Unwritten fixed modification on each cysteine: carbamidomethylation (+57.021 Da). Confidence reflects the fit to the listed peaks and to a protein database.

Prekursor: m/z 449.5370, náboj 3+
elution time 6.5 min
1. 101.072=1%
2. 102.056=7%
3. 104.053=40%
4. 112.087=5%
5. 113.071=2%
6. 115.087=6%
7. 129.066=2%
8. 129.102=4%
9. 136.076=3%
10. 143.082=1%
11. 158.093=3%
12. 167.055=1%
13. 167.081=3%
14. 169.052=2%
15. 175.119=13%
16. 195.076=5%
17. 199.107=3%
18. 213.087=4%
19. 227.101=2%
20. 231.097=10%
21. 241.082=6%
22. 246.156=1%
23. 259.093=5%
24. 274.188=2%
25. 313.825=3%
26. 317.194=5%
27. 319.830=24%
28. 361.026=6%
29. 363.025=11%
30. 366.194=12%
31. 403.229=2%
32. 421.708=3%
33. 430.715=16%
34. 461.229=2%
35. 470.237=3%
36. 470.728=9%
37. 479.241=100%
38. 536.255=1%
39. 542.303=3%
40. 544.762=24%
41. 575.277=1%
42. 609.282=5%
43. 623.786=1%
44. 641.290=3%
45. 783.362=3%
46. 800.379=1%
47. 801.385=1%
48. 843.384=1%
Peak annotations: 479.241 [y8 2+], 104.053 [imm(M)], 319.830 [y8 3+], 544.762 [y9 2+], 430.715 [y7 2+], 175.119 [y1], 366.194 [y6 2+], 231.097 [a2], 470.728 [y8-NH3 2+], 102.056 [a1], 241.082 [b2-H2O], 115.087 [AA-CO internal], 259.093 [b2], 317.194 [y3], 112.087 [imm(R-NH3)], 609.282 [y10 2+], 158.093 [y1-NH3], 470.237 [y8-H2O 2+], 421.708 [y7-H2O 2+], 641.290 [PEREE internal], 199.107 [PE-CO internal], 227.101 [PE internal], 143.082 [AA internal], 246.156 [y2], 575.277 [y5]
Peptide call: EEMPEREEAAR - 99%
Mods: none
Chemical formula: C53H87N17O22S
Calculated mass: 1345.5932 Da
Bond coverage: 9 of 10
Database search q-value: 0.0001
Protein match: Lipoprotein (MXAN_5848, Q1D038)
Position in protein: 173-183
Taxon: Myxococcus xanthus
Observed mass: 1345.589 Da

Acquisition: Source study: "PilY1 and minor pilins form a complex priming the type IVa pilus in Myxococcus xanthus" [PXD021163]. organism=Myxococcus xanthus DK 1622. Recorded for this sample: strain: DK1622 derivative. Cleavage enzyme: trypsin. Recorded on Q Exactive.